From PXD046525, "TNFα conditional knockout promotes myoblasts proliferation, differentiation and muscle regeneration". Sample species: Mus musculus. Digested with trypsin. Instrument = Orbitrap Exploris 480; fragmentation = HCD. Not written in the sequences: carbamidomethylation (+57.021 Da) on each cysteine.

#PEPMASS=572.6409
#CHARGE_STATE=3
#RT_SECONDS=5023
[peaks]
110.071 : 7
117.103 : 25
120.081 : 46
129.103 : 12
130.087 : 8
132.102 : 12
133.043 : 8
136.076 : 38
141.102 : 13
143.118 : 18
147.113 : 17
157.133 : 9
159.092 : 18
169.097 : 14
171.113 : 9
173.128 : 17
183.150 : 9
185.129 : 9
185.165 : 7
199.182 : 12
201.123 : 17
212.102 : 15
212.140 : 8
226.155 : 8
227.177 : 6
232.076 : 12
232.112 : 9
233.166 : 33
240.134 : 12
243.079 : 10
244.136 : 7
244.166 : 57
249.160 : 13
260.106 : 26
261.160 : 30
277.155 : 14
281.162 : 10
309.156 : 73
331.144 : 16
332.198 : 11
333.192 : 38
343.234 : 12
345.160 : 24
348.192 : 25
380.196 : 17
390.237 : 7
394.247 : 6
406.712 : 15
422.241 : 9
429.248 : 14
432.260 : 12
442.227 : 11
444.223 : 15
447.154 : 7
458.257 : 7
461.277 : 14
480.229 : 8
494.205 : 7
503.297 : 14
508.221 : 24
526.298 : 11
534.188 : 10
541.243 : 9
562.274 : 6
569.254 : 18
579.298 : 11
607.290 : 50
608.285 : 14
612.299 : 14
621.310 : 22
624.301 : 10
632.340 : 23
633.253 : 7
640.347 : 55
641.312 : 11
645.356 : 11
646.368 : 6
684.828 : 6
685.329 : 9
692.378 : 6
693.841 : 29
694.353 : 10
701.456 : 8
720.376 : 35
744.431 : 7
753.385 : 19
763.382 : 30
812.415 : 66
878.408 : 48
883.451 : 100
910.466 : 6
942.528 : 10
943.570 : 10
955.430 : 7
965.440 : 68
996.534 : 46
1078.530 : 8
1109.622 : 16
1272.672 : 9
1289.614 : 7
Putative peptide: VCALYILAGT(-h2o)VDDVPK
Confidence: possible, 55%
Competing matches: VCALYILAGTVD(-h2o)DVPK (unlikely, 25%); VCALYILAGTVDD(-h2o)VPK (unlikely, 5%)
Neutral mass: 1714.901 Da
Peak identities for the leading candidate:
129.103 y1-H2O
130.087 y1-NH3
133.043 C(cam) immonium
136.076 Y immonium
147.113 y1
212.102 int. AGT(-h2o)
226.155 y2-H2O
232.112 a2
240.134 int. GT(-h2o)V
244.166 y2
260.106 b2
331.144 b3
343.234 y3
345.160 int. CAL
348.192 int. ALY
390.237 int. LYI
406.712 y8++
442.227 y9++
444.223 b4
458.257 y4
461.277 int. ALYI
508.221 int. CALY
579.298 a5
607.290 b5
692.378 a6
720.376 b6
812.415 y8
883.451 y9
996.534 y10
1109.622 y11
1272.672 y12